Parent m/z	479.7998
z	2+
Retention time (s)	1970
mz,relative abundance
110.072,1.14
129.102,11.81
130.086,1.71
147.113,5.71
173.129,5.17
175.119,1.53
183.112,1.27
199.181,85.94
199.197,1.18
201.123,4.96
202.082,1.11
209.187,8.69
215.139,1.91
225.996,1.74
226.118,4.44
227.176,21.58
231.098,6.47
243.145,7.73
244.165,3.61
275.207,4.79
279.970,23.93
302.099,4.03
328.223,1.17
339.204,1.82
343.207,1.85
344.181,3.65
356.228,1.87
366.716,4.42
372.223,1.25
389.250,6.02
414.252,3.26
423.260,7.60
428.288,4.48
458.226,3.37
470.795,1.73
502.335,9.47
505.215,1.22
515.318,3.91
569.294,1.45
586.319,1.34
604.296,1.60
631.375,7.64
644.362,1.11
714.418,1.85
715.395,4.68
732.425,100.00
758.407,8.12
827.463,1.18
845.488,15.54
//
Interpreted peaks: 147.11: y_1 +K; 275.21: y_2 +K; 389.25: y_3 +N; 502.34: y_4 +L; 631.38: y_5 +E; 732.43: y_6 +T; 366.72: y_6++; 423.26: y_7++ +I; 227.18: b_2 +II; 328.22: b_3 +T; 129.10: y_1-H2O; 130.09: y_1-NH3; 372.22: y_3-NH3; 714.42: y_6-H2O; 715.40: y_6-NH3; 414.25: y_7-H2O++; 199.18: a_2; 470.80: precursor-H2O++; 215.14: int. IT; 231.10: int. TE; 243.15: int. NK; 344.18: int. ITE; 356.23: int. LNK; 458.23: int. TELN
Proposed peptide: IITELNKK [very high]
PTMs: none | Formula: C43H79N11O13 | Cleavages seen: 7 of 7 | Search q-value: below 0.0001 | Observed mass: 957.585 Da | Residues whose order the peaks leave open: none

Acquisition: Experimental condition: organism: Liquorilactobacillus hordei; strain: TMW 1.1822; material: whole culture cells; treatment: none (single culture); time: 10 hour; medium: water kefir medium. Proteins were digested with trypsin. Acquisition details: instrument Q Exactive HF, fragmentation HCD.